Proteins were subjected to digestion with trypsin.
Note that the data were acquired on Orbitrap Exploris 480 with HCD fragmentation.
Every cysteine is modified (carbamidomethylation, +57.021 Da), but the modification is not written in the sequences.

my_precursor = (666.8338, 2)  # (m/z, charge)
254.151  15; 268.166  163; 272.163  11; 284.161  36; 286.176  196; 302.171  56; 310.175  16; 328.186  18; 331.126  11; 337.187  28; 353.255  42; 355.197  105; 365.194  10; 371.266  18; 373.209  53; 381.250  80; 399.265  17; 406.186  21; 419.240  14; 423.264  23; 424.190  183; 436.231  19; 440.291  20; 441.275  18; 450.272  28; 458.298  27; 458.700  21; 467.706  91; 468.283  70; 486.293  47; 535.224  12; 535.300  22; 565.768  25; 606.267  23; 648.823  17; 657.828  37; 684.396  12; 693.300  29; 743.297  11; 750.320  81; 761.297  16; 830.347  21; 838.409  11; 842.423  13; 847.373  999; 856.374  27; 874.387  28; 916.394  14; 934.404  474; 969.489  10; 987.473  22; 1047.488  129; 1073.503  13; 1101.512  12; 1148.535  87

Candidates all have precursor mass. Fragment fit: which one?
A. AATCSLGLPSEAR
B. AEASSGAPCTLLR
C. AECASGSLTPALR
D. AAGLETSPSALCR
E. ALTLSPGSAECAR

E, sequence ALTLSPGSAECAR.

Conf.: 0.99
Peaks accounted for:
mz,ion
268.166,b3-H2O
284.161,int(TLS-H2O)
286.176,b3
302.171,int(TLS)
355.197,int(LSPG)
381.250,b4-H2O
406.186,y3
424.190,y8^2
458.298,a5
458.700,y9-H2O^2
467.706,y9^2
468.283,b5-H2O
486.293,b5
535.224,y4
565.768,y11-H2O^2
606.267,y5
657.828,prec-H2O^2
693.300,y6
750.320,y7
830.347,y8-NH3
847.373,y8
916.394,y9-H2O
934.404,y9
1047.488,y10
1148.535,y11